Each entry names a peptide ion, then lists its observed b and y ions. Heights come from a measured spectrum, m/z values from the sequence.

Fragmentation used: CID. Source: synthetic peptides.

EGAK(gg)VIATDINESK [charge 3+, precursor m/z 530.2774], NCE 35
1. 234.145 16.0 = y2
2. 258.108 1.0 = b3
3. 295.661 4.0 = y5²⁺
4. 300.161 2.0 = b5²⁺
5. 353.174 7.0 = y6²⁺
6. 356.703 12.0 = b6²⁺
7. 363.187 6.0 = y3
8. 392.222 18.0 = b7²⁺
9. 403.698 55.0 = y7²⁺
10. 439.217 47.0 = y8²⁺
11. 442.745 17.0 = b8²⁺
12. 477.230 49.0 = y4
13. 495.759 20.0 = y9²⁺
14. 500.246 35.0 = b4
15. 545.293 6.0 = y10²⁺
16. 556.801 9.0 = b10²⁺
17. 590.314 74.0 = y5
18. 599.315 19.0 = b5
19. 613.822 3.0 = b11²⁺
20. 666.362 9.0 = y11²⁺
21. 678.344 9.0 = b12²⁺
22. 701.880 4.0 = y12²⁺
23. 705.341 70.0 = y6
24. 712.399 18.0 = b6
25. 721.860 8.0 = b13²⁺
26. 730.391 2.0 = y13²⁺
27. 783.436 13.0 = b7
28. 806.389 100.0 = y7
29. 877.426 61.0 = y8
30. 884.484 2.0 = b8
31. 990.510 2.0 = y9
32. 999.511 2.0 = b9

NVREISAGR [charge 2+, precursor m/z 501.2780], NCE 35
1. 175.119 19.0 = y1
2. 214.119 12.0 = b2
3. 232.140 6.0 = y2
4. 303.178 13.0 = y3
5. 370.220 30.0 = b3
6. 385.711 2.0 = b7²⁺
7. 390.210 53.0 = y4
8. 394.722 21.0 = y7²⁺
9. 444.257 27.0 = y8²⁺
10. 503.294 33.0 = y5
11. 612.346 31.0 = b5
12. 632.336 100.0 = y6
13. 699.378 23.0 = b6
14. 770.416 38.0 = b7
15. 788.437 3.0 = y7
16. 827.437 59.0 = b8

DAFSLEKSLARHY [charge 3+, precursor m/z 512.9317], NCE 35
1. 182.081 3.3 = y1
2. 187.071 8.7 = b2
3. 273.643 1.1 = y4²⁺
4. 319.140 2.2 = y2
5. 330.185 2.2 = y5²⁺
6. 334.140 4.3 = b3
7. 373.701 2.2 = y6²⁺
8. 421.172 2.2 = b4
9. 437.748 7.6 = y7²⁺
10. 475.241 27.2 = y3
11. 502.270 9.8 = y8²⁺
12. 546.278 16.3 = y4
13. 558.812 16.3 = y9²⁺
14. 602.328 70.7 = y10²⁺
15. 609.828 1.1 = b11²⁺
16. 659.362 3.3 = y5
17. 663.298 1.1 = b6
18. 675.862 100.0 = y11²⁺
19. 678.357 32.6 = b12²⁺
20. 711.380 2.2 = y12²⁺
21. 746.394 4.3 = y6
22. 878.425 3.3 = b8

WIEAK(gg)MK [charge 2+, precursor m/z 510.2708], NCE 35
1. 278.153 3.0 = y2
2. 300.171 23.0 = b2
3. 417.231 4.0 = y6²⁺
4. 429.213 7.0 = b3
5. 500.250 8.0 = b4
6. 520.291 6.0 = y3
7. 591.328 15.0 = y4
8. 720.371 100.0 = y5
9. 742.388 3.0 = b5
10. 833.455 6.0 = y6
11. 873.429 4.0 = b6

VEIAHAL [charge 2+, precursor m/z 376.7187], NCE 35
1. 132.102 2.0 = y1
2. 203.139 1.0 = y2
3. 229.118 54.0 = b2
4. 311.171 4.0 = b6²⁺
5. 340.198 3.0 = y3
6. 342.202 5.0 = b3
7. 411.235 15.0 = y4
8. 524.319 100.0 = y5
9. 550.298 2.0 = b5
10. 621.336 3.0 = b6
11. 653.362 10.0 = y6

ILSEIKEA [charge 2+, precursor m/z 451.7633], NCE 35
1. 219.098 1.0 = y2
2. 227.175 32.0 = b2
3. 314.207 3.0 = b3
4. 338.679 1.0 = y6²⁺
5. 347.193 4.0 = y3
6. 395.221 1.0 = y7²⁺
7. 407.239 19.0 = b7²⁺
8. 443.250 29.0 = b4
9. 460.277 5.0 = y4
10. 556.334 4.0 = b5
11. 589.319 4.0 = y5
12. 676.351 100.0 = y6
13. 684.429 3.0 = b6
14. 789.435 4.0 = y7
15. 813.472 5.0 = b7

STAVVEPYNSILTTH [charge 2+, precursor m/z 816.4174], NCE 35
1. 358.172 4.9 = y3
2. 359.193 13.1 = b4
3. 458.261 19.7 = b5
4. 471.256 4.9 = y4
5. 523.269 1.6 = y9²⁺
6. 584.340 3.3 = y5
7. 587.304 19.7 = b6
8. 637.325 1.6 = y11²⁺
9. 671.372 3.3 = y6
10. 684.356 3.3 = b7
11. 686.859 6.6 = y12²⁺
12. 722.378 8.2 = y13²⁺
13. 772.901 9.8 = y14²⁺
14. 785.415 9.8 = y7
15. 948.479 3.3 = y8
16. 1045.531 100.0 = y9
17. 1048.495 3.3 = b10
18. 1161.579 3.3 = b11
19. 1174.574 63.9 = y10
20. 1273.642 36.1 = y11
21. 1274.663 24.6 = b12
22. 1375.710 8.2 = b13

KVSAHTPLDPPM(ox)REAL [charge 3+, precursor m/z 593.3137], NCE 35
1. 312.677 2.0 = b6²⁺
2. 366.689 3.0 = y6²⁺
3. 415.215 52.0 = y7²⁺
4. 417.745 4.0 = b8²⁺
5. 472.729 4.0 = y8²⁺
6. 475.259 100.0 = b9²⁺
7. 488.283 1.0 = y4
8. 523.299 3.0 = b5
9. 523.785 5.0 = b10²⁺
10. 529.271 3.0 = y9²⁺
11. 572.311 4.0 = b11²⁺
12. 577.797 7.0 = y10²⁺
13. 624.346 7.0 = b6
14. 628.321 3.0 = y11²⁺
15. 635.318 1.0 = y5
16. 723.880 2.0 = b13²⁺
17. 732.371 9.0 = y6
18. 775.885 4.0 = y14²⁺
19. 788.401 2.0 = b14²⁺
20. 823.920 10.0 = b15²⁺
21. 825.419 12.0 = y15²⁺
22. 829.424 62.0 = y7
23. 834.483 3.0 = b8
24. 944.451 5.0 = y8
25. 949.510 22.0 = b9
26. 1057.535 2.0 = y9
27. 1154.587 1.0 = y10

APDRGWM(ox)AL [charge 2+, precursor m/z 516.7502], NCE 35
1. 203.139 13.0 = y2
2. 284.124 3.0 = b3
3. 350.174 10.0 = y3
4. 415.684 47.0 = b7²⁺
5. 440.225 5.0 = b4
6. 451.203 100.0 = b8²⁺
7. 481.232 28.0 = y8²⁺
8. 497.247 3.0 = b5
9. 536.254 1.0 = y4
10. 593.275 1.0 = y5
11. 683.326 17.0 = b6
12. 749.376 4.0 = y6
13. 830.361 34.0 = b7
14. 864.403 6.0 = y7
15. 901.398 7.0 = b8

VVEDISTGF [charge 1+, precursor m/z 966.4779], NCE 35
1. 324.155 4.0 = y3
2. 328.187 6.0 = b3
3. 411.187 6.0 = y4
4. 443.214 22.0 = b4
5. 524.271 6.0 = y5
6. 556.298 100.0 = b5
7. 639.298 13.0 = y6
8. 643.330 23.0 = b6
9. 744.377 35.0 = b7
10. 768.341 17.0 = y7
11. 801.399 90.0 = b8

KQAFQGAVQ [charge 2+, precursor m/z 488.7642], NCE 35
1. 147.076 28.0 = y1
2. 246.145 32.0 = y2
3. 257.161 3.0 = b2
4. 317.182 2.0 = y3
5. 328.198 9.0 = b3
6. 366.195 7.0 = b7²⁺
7. 374.203 19.0 = y4
8. 415.730 14.0 = b8²⁺
9. 475.266 17.0 = b4
10. 502.262 15.0 = y5
11. 603.325 30.0 = b5
12. 649.330 13.0 = y6
13. 660.346 7.0 = b6
14. 720.367 8.0 = y7
15. 731.383 58.0 = b7
16. 830.452 100.0 = b8
17. 848.426 1.0 = y8

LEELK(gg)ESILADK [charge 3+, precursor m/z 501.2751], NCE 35
1. 147.113 2.0 = y1
2. 223.634 3.0 = y4²⁺
3. 243.134 40.0 = b2
4. 262.140 8.0 = y2
5. 280.176 3.0 = y5²⁺
6. 323.692 4.0 = y6²⁺
7. 333.177 34.0 = y3
8. 364.203 11.0 = b5²⁺
9. 372.177 28.0 = b3
10. 388.213 3.0 = y7²⁺
11. 428.724 9.0 = b6²⁺
12. 446.261 100.0 = y4
13. 472.240 17.0 = b7²⁺
14. 485.261 34.0 = b4
15. 509.282 11.0 = y8²⁺
16. 528.782 22.0 = b8²⁺
17. 559.345 31.0 = y5
18. 565.824 21.0 = y9²⁺
19. 585.324 8.0 = b9²⁺
20. 620.843 7.0 = b10²⁺
21. 630.346 69.0 = y10²⁺
22. 646.377 37.0 = y6
23. 678.356 4.0 = b11²⁺
24. 694.867 20.0 = y11²⁺
25. 727.398 9.0 = b5
26. 775.420 21.0 = y7
27. 856.441 6.0 = b6
28. 943.473 5.0 = b7
29. 1056.557 3.0 = b8

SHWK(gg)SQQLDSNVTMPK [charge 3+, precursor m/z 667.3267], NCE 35
1. 225.098 24.0 = b2
2. 238.631 1.0 = y4²⁺
3. 244.166 30.0 = y2
4. 288.165 2.0 = y5²⁺
5. 327.161 5.0 = b4²⁺
6. 345.186 3.0 = y6²⁺
7. 370.677 7.0 = b5²⁺
8. 375.206 13.0 = y3
9. 388.702 9.0 = y7²⁺
10. 411.178 19.0 = b3
11. 434.707 14.0 = b6²⁺
12. 446.216 5.0 = y8²⁺
13. 476.254 22.0 = y4
14. 498.736 27.0 = b7²⁺
15. 502.758 8.0 = y9²⁺
16. 555.278 52.0 = b8²⁺
17. 566.787 18.0 = y10²⁺
18. 575.322 28.0 = y5
19. 612.791 47.0 = b9²⁺
20. 630.816 42.0 = y11²⁺
21. 653.315 32.0 = b4
22. 656.307 24.0 = b10²⁺
23. 674.332 2.0 = y12²⁺
24. 689.365 13.0 = y6
25. 713.329 15.0 = b11²⁺
26. 740.347 19.0 = b5
27. 762.863 27.0 = b12²⁺
28. 776.397 42.0 = y7
29. 795.401 22.0 = y13²⁺
30. 813.387 15.0 = b13²⁺
31. 868.406 14.0 = b6
32. 878.907 44.0 = b14²⁺
33. 888.441 58.0 = y14²⁺
34. 891.424 100.0 = y8
35. 927.434 6.0 = b15²⁺
36. 956.970 3.0 = y15²⁺
37. 996.465 5.0 = b7
38. 1004.508 44.0 = y9
39. 1109.549 3.0 = b8
40. 1132.567 13.0 = y10
41. 1347.657 2.0 = y12